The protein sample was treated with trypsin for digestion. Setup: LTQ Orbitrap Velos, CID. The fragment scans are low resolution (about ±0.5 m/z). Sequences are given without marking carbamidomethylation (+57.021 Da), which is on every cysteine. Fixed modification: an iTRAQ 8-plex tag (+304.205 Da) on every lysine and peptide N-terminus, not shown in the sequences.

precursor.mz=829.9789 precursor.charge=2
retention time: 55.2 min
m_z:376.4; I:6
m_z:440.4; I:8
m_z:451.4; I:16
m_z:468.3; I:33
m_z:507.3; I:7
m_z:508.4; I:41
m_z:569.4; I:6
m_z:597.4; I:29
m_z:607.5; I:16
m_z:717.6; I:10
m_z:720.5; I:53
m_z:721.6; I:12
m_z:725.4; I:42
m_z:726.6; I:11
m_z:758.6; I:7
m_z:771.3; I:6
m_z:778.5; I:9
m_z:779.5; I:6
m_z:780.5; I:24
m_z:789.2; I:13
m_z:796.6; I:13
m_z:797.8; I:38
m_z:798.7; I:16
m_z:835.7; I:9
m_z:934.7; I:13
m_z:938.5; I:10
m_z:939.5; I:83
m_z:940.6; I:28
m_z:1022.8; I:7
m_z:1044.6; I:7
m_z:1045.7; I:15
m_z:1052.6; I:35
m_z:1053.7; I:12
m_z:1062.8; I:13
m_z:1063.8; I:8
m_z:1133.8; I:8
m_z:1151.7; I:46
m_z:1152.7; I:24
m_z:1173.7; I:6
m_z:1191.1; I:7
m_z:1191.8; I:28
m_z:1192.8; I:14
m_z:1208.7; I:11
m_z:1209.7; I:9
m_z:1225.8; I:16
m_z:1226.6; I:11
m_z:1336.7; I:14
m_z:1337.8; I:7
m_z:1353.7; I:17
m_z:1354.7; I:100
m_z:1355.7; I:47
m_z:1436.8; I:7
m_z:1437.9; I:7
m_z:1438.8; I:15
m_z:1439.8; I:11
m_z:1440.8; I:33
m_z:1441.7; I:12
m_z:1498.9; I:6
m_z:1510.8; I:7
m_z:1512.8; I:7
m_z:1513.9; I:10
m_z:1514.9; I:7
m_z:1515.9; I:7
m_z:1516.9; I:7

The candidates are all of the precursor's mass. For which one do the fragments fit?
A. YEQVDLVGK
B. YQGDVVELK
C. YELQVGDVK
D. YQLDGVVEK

YEQVDLVGK, candidate A. The b and y ion matches total 15 for A, 5 for B, 6 for C and 7 for D.

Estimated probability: 99%
Annotation: 939.5 b5; 720.5 y4; 1151.7 b7; 725.4 b3; 508.4 y2; 1052.6 b6; 468.3 b1; 597.4 b2; 1191.8 y8; 940.6 b5 isotope; 1152.7 b7 isotope; 607.5 y3; 451.4 y1; 1045.7 y7-NH3; 1192.8 y8 isotope; 934.7 y6; 1062.8 y7; 1053.7 b6 isotope; 721.6 y4 isotope; 1208.7 b8; 726.6 b3 isotope; 835.7 y5; 1209.7 b8 isotope; 440.4 a1; 1063.8 y7 isotope; 1044.6 y7-H2O; 569.4 a2; 1173.7 y8-H2O